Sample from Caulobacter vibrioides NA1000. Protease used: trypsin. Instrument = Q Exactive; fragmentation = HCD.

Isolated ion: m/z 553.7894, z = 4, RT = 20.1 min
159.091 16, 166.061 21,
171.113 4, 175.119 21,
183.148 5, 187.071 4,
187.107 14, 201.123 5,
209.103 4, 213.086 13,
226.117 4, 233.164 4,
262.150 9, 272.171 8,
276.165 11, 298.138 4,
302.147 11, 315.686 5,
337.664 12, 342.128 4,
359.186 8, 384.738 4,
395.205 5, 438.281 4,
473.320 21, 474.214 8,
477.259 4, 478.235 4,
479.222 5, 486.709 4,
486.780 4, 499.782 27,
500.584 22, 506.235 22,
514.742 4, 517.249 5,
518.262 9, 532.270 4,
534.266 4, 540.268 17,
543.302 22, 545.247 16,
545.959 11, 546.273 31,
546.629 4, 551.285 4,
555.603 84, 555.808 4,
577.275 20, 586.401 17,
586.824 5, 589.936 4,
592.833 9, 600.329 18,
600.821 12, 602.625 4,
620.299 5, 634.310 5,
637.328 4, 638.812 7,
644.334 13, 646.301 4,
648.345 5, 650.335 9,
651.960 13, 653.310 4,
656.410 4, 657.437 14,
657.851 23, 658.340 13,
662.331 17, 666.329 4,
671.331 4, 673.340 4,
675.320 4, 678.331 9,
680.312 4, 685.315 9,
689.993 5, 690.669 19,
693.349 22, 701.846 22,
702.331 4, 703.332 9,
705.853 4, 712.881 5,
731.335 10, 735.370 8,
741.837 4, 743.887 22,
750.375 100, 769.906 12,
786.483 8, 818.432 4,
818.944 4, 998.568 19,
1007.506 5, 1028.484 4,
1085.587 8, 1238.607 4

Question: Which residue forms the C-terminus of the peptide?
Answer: It is lysine (K).

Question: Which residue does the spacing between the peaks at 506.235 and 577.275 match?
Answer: The match is alanine (A): gap 71.040, residue mass 71.037.

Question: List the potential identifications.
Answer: {"APEAHAPPQEVSPDEALGRLK": "99%"}

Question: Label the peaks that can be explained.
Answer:
| m/z | ion |
|---|---|
| 499.782 | y9++ |
| 543.302 | y10++ |
| 506.235 | b5+ |
| 473.320 | y4+ |
| 577.275 | b6+ |
| 998.568 | y9+ |
| 586.401 | y5+ |
| 657.437 | y6+ |
| 337.664 | b7++ |
| 769.906 | y14++ |
| 545.959 | y15+++ |
| 592.833 | y11++ |
| 786.483 | y7+ |
| 1085.587 | y10+ |
| 712.881 | y13-NH3++ |
| 648.345 | y12-H2O++ |
| 818.432 | y15++ |
| 514.742 | b10++ |
| 298.138 | b3+ |
| 478.235 | a5+ |
| 384.738 | y7-H2O++ |
| 342.128 | PDE internal |
| 1028.484 | b10+ |

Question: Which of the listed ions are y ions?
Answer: y4, y5, y6, y7, y9, y10, y11, y14 and y15.